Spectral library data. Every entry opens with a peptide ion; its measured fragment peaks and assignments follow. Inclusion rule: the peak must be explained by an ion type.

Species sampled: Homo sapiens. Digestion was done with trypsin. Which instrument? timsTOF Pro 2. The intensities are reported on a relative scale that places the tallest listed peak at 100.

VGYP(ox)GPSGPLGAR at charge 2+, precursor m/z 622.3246
490.222 / 5.5 <b5>
513.324 / 2.0 <y5>
570.333 / 3.8 <y6>
657.379 / 4.1 <y7>
754.421 / 19.0 <y8>
811.436 / 9.7 <y9>
924.486 / 100.0 <y10>
1087.548 / 25.1 <y11>
1243.632 / 16.2 <precursor>
Conf.: 0.90